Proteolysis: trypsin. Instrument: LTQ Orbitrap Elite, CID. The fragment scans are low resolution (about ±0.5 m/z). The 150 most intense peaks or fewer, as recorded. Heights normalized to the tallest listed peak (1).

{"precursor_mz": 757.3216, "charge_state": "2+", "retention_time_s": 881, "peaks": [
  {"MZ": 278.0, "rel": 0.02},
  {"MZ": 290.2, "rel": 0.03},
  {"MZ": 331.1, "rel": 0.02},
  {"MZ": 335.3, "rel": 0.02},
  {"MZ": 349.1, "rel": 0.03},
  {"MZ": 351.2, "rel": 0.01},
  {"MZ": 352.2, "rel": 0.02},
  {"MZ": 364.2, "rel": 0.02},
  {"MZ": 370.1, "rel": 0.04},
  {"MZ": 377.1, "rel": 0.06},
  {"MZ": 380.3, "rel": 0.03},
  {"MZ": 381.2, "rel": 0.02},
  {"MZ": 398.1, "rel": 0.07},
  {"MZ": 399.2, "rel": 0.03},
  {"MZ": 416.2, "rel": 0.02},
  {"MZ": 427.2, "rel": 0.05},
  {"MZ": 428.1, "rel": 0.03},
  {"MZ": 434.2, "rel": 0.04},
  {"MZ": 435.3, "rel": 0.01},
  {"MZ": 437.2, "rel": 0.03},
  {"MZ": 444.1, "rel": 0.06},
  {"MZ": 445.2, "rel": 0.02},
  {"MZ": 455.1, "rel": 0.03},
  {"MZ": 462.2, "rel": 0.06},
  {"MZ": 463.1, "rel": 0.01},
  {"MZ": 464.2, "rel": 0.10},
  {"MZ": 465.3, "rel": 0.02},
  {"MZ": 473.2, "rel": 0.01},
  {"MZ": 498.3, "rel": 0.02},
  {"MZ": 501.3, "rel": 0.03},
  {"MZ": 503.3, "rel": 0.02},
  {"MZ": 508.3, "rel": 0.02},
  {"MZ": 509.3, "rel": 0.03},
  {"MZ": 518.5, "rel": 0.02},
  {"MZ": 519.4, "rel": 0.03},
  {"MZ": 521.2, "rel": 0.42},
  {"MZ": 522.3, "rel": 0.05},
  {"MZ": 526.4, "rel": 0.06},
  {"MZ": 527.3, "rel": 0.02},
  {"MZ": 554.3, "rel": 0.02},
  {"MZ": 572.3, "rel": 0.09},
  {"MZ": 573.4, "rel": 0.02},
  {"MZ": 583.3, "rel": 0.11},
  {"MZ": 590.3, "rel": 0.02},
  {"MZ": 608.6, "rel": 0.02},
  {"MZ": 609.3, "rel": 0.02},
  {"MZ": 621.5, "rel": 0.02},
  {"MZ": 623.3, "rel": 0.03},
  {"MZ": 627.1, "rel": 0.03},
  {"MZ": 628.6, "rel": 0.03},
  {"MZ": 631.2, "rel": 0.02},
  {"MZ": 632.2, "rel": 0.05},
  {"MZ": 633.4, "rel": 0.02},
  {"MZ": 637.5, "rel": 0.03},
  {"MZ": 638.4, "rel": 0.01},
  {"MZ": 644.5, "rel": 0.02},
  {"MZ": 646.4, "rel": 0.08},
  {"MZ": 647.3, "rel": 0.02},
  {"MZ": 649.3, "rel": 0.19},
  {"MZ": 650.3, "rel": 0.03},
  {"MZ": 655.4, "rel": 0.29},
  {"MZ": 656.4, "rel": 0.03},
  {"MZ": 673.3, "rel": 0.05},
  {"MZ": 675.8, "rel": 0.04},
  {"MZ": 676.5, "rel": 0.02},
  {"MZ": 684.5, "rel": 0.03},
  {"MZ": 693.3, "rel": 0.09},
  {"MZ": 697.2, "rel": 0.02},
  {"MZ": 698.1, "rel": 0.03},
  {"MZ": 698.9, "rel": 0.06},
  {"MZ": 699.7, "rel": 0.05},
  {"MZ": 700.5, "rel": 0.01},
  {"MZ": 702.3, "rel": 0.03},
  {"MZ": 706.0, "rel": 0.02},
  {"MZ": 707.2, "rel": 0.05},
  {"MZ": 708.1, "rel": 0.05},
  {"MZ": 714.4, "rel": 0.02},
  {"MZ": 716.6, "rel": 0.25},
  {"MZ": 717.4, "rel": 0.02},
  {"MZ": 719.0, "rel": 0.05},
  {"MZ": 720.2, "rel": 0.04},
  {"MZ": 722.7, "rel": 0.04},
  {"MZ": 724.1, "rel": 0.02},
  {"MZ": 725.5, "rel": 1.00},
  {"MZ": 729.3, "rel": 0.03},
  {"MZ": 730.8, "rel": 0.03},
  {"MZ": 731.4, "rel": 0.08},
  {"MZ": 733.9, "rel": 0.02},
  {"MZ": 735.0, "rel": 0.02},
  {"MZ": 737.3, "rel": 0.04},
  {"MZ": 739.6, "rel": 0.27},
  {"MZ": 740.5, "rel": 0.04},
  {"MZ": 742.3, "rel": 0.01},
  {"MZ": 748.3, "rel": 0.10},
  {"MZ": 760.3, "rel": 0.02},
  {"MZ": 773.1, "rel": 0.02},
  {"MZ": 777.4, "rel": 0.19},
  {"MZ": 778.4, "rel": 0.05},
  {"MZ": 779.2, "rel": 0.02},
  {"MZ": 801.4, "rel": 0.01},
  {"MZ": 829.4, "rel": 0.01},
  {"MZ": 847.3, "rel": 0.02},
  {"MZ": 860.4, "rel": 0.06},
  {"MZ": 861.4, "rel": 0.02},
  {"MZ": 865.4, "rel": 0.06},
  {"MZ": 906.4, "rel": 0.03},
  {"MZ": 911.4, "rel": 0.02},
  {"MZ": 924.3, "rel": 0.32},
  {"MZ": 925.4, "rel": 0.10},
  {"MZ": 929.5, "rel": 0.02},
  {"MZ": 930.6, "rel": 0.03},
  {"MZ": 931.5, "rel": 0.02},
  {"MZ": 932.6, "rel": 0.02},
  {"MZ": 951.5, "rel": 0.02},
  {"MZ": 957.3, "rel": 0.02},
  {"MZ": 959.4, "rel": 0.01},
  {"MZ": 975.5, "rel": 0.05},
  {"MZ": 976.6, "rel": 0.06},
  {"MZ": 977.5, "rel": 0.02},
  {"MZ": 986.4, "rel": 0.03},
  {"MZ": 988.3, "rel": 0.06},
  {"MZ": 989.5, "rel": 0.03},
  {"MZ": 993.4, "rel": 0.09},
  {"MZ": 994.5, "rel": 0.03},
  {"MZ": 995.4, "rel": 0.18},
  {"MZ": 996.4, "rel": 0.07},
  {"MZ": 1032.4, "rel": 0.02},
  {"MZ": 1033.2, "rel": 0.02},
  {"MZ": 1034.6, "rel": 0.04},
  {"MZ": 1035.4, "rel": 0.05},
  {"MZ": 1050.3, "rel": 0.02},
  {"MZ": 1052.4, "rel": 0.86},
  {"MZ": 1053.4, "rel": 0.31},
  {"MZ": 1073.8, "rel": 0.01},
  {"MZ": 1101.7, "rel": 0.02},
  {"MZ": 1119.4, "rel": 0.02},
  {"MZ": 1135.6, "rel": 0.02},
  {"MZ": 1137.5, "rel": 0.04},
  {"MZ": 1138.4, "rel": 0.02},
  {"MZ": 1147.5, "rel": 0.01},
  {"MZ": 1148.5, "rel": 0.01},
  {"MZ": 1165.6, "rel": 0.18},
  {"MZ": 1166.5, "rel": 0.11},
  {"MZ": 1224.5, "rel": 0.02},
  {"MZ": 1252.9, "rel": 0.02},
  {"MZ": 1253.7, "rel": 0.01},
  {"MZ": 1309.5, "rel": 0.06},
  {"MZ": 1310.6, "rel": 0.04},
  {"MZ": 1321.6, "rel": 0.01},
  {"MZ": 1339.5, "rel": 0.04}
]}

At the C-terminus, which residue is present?
Arginine [R].

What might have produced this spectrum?
GM(+15.99)GSLGAM(+15.99)QQGSSDR 99%

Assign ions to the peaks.
290.2 [y2]; 377.1 [y3]; 464.2 [y4]; 521.2 [y5]; 649.3 [y6]; 777.4 [y7]; 924.3 [y8]; 995.4 [y9]; 1052.4 [y10]; 1165.6 [y11]; 583.3 [y11^2]; 1309.5 [y13]; 655.4 [y13^2]; 349.1 [b4]; 462.2 [b5]; 519.4 [b6]; 590.3 [b7]; 737.3 [b8]; 865.4 [b9]; 993.4 [b10]; 1137.5 [b12]; 1339.5 [b14]; 632.2 [y6-17]; 906.4 [y8-18]; 444.1 [b5-18]; 572.3 [b7-18]; 975.5 [b10-18]; 434.2 [a5]; 748.3 [precursor-18^2]; 445.2 [b5-18 isotope]; 463.1 [b5 isotope]; 465.3 [y4 isotope]; 522.3 [y5 isotope]; 573.4 [b7-18 isotope]; 633.4 [y6-17 isotope]; 650.3 [y6 isotope]; 778.4 [y7 isotope]; 925.4 [y8 isotope]; 994.5 [b10 isotope]; 996.4 [y9 isotope]; 1053.4 [y10 isotope]; 1138.4 [b12 isotope]; 1166.5 [y11 isotope]; 1310.6 [y13 isotope]